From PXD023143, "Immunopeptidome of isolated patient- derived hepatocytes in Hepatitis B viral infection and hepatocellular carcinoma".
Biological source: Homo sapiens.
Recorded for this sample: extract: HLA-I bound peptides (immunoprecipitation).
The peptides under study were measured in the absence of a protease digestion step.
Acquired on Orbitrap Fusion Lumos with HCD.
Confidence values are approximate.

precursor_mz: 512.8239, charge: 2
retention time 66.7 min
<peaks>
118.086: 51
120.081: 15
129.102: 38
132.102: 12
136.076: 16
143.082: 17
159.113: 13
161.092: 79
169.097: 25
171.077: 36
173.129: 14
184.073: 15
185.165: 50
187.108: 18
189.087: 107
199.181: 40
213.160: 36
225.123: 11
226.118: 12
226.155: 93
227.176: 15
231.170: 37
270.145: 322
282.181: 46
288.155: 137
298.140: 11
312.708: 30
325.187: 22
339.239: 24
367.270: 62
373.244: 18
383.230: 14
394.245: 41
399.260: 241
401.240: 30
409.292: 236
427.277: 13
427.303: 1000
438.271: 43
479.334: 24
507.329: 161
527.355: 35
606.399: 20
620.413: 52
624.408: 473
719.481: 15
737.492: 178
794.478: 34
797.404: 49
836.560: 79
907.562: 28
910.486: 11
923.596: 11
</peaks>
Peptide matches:
- TSVLPKPALV [99%]
Modified residues: none; Chemical formula: C48H85N11O13; Calculated mass: 1023.6328 Da; Error: +0.4 ppm; Matched intensity: 57%; Bond coverage: 8 of 9; Organism: Homo sapiens; Neutral mass: 1023.633 Da
Matched peaks:
<peaks>
118.086: 51 = y1
120.081: 15 = none
129.102: 38 = none
132.102: 12 = none
136.076: 16 = none
143.082: 17 = none
159.113: 13 = int. SV-CO
161.092: 79 = a2
169.097: 25 = int. PA
171.077: 36 = b2-H2O
173.129: 14 = none
184.073: 15 = none
185.165: 50 = none
187.108: 18 = int. SV
189.087: 107 = b2
199.181: 40 = none
213.160: 36 = y2-H2O
225.123: 11 = none
226.118: 12 = none
226.155: 93 = int. PK
227.176: 15 = none
231.170: 37 = y2
270.145: 322 = b3-H2O
282.181: 46 = int. PAL
288.155: 137 = b3
298.140: 11 = none
312.708: 30 = y6^2+
325.187: 22 = none
339.239: 24 = int. LPK
367.270: 62 = none
373.244: 18 = a4
383.230: 14 = b4-H2O
394.245: 41 = int. PKPA
399.260: 241 = y4
401.240: 30 = b4
409.292: 236 = none
427.277: 13 = none
427.303: 1000 = none
438.271: 43 = none
479.334: 24 = none
507.329: 161 = int. PKPAL
527.355: 35 = y5
606.399: 20 = none
620.413: 52 = none
624.408: 473 = y6
719.481: 15 = none
737.492: 178 = y7
794.478: 34 = b8
797.404: 49 = none
836.560: 79 = y8
907.562: 28 = b9
910.486: 11 = none
923.596: 11 = y9
</peaks>